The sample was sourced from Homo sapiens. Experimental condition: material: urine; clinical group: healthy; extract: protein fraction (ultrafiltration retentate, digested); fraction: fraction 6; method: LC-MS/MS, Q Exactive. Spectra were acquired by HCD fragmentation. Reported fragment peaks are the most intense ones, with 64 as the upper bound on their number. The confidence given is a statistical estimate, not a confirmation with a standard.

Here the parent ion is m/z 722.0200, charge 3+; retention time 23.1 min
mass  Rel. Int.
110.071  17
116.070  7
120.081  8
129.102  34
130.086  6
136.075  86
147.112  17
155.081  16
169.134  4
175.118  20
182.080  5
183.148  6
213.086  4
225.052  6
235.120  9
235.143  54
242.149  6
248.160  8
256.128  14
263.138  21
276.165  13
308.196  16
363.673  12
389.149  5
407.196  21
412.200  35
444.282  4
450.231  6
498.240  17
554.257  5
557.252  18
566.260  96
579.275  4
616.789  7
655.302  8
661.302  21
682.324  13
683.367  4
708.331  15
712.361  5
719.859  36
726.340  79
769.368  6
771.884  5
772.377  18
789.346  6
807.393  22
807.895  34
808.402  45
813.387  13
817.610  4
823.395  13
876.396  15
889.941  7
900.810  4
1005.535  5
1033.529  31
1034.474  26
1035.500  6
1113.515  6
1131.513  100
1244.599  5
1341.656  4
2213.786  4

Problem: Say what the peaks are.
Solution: 175.118 = y1 +R, 498.240 = y4 +GHE, 661.302 = y5 +Y, 876.396 = y7 +SQ, 1034.474 = y9 +GT, 1131.513 = y10 +P, 566.260 = y10(2+), 1244.599 = y11 +L, 1341.656 = y12 +P, 719.859 = y13(2+) +P, 655.302 = b7, 726.340 = b8 +A, 363.673 = b8(2+), 823.395 = b9 +P, 412.200 = b9(2+), 1033.529 = b11 +PL, 1113.515 = y10-H2O, 557.252 = y10-H2O(2+), 708.331 = b8-H2O, 1005.535 = a11, 155.081 = int. PG, 256.128 = int. PGT, 308.196 = int. PPL, 110.071 = immonium H, 136.075 = immonium Y

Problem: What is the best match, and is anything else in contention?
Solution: (-17.03)-QGKTGAEAPPLPGTSQYGHER (99%)

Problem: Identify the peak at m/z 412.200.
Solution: Peak m/z 412.200 -> b9(2+): the first 9 residues (QGKTGAEAP), charge 2+.